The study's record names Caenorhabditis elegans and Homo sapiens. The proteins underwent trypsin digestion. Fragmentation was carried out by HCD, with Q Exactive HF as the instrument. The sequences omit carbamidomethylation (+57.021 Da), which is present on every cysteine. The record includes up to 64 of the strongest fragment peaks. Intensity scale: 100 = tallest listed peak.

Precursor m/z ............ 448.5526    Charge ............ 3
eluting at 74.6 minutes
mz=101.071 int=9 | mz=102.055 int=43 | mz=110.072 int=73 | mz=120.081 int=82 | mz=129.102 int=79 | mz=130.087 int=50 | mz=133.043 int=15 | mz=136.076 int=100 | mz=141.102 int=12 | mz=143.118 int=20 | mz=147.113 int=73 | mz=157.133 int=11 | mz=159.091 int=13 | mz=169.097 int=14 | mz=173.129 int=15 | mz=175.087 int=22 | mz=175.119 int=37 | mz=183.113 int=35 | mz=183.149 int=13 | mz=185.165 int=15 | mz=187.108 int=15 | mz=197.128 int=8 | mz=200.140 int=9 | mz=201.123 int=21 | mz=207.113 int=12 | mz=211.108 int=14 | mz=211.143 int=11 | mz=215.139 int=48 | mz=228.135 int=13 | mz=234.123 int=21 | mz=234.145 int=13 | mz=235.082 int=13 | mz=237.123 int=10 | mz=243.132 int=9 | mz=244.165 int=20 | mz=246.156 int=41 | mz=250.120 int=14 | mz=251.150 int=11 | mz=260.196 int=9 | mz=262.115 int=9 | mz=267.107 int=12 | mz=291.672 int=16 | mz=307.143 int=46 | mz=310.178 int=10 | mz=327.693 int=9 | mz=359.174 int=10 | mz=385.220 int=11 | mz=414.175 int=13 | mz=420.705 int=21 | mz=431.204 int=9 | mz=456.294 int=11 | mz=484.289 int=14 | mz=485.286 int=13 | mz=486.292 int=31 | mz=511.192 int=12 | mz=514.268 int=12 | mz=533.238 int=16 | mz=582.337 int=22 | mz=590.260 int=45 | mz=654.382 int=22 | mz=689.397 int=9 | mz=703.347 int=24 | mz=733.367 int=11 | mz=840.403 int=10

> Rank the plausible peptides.
LNFEHLGPECK (prob. 99%)

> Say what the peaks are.
y1 +K = 147.113, y2 +C = 307.143, y4 +PE = 533.238, y5 +G = 590.260, y6 +L = 703.347, y7 +H = 840.403, y7 2+ = 420.705, b2 +LN = 228.135, y1-H2O = 129.102, y1-NH3 = 130.087, b2-NH3 = 211.108, a2 = 200.140, internal-FEH = 414.175, immonium E = 102.055, immonium H = 110.072, immonium F = 120.081, immonium C(cam) = 133.043

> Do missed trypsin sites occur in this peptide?
There are none.

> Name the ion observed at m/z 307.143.
The peak at m/z 307.143 is assigned to y2, which represents the last 2 residues (CK), charge 1+.